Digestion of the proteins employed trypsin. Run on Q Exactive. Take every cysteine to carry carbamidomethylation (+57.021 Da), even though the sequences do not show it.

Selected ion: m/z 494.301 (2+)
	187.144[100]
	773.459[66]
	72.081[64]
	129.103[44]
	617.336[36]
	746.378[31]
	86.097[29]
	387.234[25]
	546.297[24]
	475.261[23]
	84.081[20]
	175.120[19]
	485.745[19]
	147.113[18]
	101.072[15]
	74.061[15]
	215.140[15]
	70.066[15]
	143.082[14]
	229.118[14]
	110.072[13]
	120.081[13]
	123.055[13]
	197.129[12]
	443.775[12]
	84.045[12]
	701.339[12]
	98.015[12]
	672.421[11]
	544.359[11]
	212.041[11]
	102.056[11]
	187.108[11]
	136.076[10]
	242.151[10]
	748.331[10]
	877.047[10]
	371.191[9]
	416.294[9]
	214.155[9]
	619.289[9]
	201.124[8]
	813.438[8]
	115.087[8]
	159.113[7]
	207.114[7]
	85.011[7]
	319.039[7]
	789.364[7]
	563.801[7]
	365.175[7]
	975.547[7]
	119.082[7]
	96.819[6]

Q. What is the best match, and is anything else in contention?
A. TITQQKIR
Conf.: secure, 99%

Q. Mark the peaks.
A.
- 187.14: a2
- 773.46: y6
- 86.10: L/I immonium
- 387.23: y6^2
- 84.08: K-NH3 immonium
- 175.12: y1
- 101.07: Q immonium
- 74.06: a1
- 215.14: b2
- 197.13: b2-H2O
- 443.78: y7^2
- 84.05: Q-NH3 immonium
- 672.42: y5
- 544.36: y4
- 416.29: y3

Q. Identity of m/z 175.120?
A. m/z 175.120 corresponds to y1, i.e. the last residue (R), charge 1+.